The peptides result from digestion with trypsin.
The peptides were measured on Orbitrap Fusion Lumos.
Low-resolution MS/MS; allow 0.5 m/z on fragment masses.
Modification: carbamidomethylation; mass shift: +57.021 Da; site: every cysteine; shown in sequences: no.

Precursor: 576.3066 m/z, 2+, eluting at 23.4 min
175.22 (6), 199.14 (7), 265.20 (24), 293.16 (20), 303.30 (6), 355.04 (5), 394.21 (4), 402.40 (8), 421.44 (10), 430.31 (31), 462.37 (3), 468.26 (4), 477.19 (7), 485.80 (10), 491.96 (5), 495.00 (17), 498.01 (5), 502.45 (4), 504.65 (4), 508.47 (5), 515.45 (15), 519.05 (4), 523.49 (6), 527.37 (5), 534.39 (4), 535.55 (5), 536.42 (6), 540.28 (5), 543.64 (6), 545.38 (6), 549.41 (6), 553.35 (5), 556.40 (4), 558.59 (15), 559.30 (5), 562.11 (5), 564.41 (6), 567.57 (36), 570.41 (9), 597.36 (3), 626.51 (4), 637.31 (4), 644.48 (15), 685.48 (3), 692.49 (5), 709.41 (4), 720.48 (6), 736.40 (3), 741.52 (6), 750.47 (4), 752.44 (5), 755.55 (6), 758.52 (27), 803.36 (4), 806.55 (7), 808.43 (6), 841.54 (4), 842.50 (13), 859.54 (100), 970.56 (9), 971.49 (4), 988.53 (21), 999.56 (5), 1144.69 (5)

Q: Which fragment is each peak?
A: 175.22: y1, 303.30: y2, 402.40: y3, 515.45: y4, 644.48: y5, 758.52: y6, 859.54: y7, 430.31: y7++, 988.53: y8, 495.00: y8++, 293.16: b2, 394.21: b3, 637.31: b5, 750.47: b6, 626.51: y5-H2O, 741.52: y6-NH3, 841.54: y7-H2O, 842.50: y7-NH3, 421.44: y7-H2O++, 970.56: y8-H2O, 485.80: y8-H2O++, 265.20: a2, 567.57: precursor-H2O++

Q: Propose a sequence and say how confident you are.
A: YETNELVKR
Posterior probability: 99%

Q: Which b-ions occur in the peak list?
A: b2, b3, b5 and b6.